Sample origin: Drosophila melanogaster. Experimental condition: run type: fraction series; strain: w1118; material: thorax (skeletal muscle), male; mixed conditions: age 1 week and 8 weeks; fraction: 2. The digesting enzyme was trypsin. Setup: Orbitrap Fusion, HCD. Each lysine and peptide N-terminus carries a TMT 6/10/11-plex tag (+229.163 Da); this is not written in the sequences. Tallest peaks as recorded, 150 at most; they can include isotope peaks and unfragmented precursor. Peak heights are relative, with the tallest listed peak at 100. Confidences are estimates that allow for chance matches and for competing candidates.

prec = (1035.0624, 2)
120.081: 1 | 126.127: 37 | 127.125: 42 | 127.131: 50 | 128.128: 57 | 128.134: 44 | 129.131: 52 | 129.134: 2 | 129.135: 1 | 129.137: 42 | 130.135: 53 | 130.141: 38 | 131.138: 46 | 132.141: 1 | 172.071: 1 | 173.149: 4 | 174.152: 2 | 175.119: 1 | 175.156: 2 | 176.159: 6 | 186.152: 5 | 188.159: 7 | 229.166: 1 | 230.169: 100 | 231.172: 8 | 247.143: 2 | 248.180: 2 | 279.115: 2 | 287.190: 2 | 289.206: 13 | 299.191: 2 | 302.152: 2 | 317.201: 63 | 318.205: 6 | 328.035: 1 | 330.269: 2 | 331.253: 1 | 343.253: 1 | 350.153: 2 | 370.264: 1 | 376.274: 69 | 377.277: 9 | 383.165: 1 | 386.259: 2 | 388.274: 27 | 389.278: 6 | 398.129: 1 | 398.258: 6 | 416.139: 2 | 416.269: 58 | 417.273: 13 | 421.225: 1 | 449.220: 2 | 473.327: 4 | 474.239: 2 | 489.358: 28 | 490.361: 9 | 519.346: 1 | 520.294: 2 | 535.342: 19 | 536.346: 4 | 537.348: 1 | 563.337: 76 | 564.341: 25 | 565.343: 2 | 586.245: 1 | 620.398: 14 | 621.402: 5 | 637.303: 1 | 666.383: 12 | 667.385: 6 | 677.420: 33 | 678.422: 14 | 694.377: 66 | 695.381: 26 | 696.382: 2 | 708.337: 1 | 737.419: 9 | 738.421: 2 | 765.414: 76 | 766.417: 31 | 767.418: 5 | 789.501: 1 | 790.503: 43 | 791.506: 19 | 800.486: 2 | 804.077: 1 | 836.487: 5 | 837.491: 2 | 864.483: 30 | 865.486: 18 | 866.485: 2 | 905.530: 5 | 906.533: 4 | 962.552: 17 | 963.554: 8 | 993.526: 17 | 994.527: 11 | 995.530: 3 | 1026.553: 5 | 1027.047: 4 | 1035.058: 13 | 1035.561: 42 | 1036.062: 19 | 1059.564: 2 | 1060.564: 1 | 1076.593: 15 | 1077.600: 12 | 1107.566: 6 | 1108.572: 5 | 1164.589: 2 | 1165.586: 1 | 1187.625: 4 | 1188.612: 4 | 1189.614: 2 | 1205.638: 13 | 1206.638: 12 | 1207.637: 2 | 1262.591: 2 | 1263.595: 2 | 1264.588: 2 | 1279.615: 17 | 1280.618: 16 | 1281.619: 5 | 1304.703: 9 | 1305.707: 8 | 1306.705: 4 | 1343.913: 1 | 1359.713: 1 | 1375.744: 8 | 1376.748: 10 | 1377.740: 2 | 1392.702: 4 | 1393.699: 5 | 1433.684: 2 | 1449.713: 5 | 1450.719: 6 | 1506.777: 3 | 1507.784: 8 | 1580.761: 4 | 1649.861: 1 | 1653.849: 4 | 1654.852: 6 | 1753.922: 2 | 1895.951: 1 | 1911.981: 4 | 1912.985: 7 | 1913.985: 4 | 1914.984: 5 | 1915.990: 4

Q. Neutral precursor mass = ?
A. Applying (m/z − 1.00728) × 2 yields 2068.110 Da.

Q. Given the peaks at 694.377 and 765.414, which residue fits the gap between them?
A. Measured gap 71.037 versus residue mass 71.037: a match to alanine (A).

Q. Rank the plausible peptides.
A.
* SVFMAVENGDLGMLK, 99%

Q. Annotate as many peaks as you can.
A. 120.081 (imm F) | 126.127 (reporter ion) | 127.125 (reporter ion) | 127.131 (reporter ion) | 128.128 (reporter ion) | 128.134 (reporter ion) | 129.131 (reporter ion) | 129.134 (reporter ion) | 129.135 (reporter ion) | 129.137 (reporter ion) | 130.135 (reporter ion) | 130.141 (reporter ion) | 131.138 (reporter ion) | 132.141 (reporter ion isotope) | 172.071 (int(NG)) | 230.169 (tag ion) | 231.172 (tag ion isotope) | 247.143 (int(VF)) | 279.115 (int(FM)) | 289.206 (a1) | 302.152 (int(MAV)) | 317.201 (b1) | 318.205 (b1 isotope) | 350.153 (int(FMA)) | 376.274 (y1) | 377.277 (y1 isotope) | 388.274 (a2) | 389.278 (a2 isotope) | 398.258 (b2-H2O) | 416.139 (int(ENGD)) | 416.269 (b2) | 417.273 (b2 isotope) | 449.220 (int(VFMA)) | 489.358 (y2) | 490.361 (y2 isotope) | 535.342 (a3) | 536.346 (a3 isotope) | 537.348 (a3 2nd isotope) | 563.337 (b3) | 564.341 (b3 isotope) | 565.343 (b3 2nd isotope) | 620.398 (y3) | 621.402 (y3 isotope) | 666.383 (a4) | 667.385 (a4 isotope) | 677.420 (y4) | 678.422 (y4 isotope) | 694.377 (b4) | 695.381 (b4 isotope) | 696.382 (b4 2nd isotope) | 737.419 (a5) | 738.421 (a5 isotope) | 765.414 (b5) | 766.417 (b5 isotope) | 767.418 (b5 2nd isotope) | 790.503 (y5) | 791.506 (y5 isotope) | 836.487 (a6) | 837.491 (a6 isotope) | 864.483 (b6) | 865.486 (b6 isotope) | 866.485 (b6 2nd isotope) | 905.530 (y6) | 906.533 (y6 isotope) | 962.552 (y7) | 963.554 (y7 isotope) | 993.526 (b7) | 994.527 (b7 isotope) | 995.530 (b7 2nd isotope) | 1026.553 (precursor-NH3^2) | 1027.047 (precursor-NH3^2 isotope) | 1035.058 (precursor^2) | 1059.564 (y8-NH3) | 1060.564 (y8-NH3 isotope) | 1076.593 (y8) | 1077.600 (y8 isotope) | 1107.566 (b8) | 1108.572 (b8 isotope) | 1164.589 (b9) | 1165.586 (b9 isotope) | 1187.625 (y9-H2O) | 1188.612 (y9-NH3) | 1189.614 (y9-NH3 isotope) | 1205.638 (y9) | 1206.638 (y9 isotope) | 1207.637 (y9 2nd isotope) | 1262.591 (b10-NH3) | 1263.595 (b10-NH3 isotope) | 1264.588 (b10-NH3 2nd isotope) | 1279.615 (b10) | 1280.618 (b10 isotope) | 1281.619 (b10 2nd isotope) | 1304.703 (y10) | 1305.707 (y10 isotope) | 1306.705 (y10 2nd isotope) | 1375.744 (y11) | 1376.748 (y11 isotope) | 1377.740 (y11 2nd isotope) | 1392.702 (b11) | 1393.699 (b11 isotope) | 1449.713 (b12) | 1450.719 (b12 isotope) | 1506.777 (y12) | 1580.761 (b13) | 1653.849 (y13) | 1654.852 (y13 isotope)

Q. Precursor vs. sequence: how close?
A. Calculated m/z 1035.0624 implies an error of 0.0 ppm.

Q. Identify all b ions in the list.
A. b1, b2, b3, b4, b5, b6, b7, b8, b9, b10, b11, b12 and b13.

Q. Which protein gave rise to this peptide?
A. Uncharacterized protein, isoform C (CG11625, A0A0B4KGY8), residues 179 to 193; number of other genes with the same peptide: 1.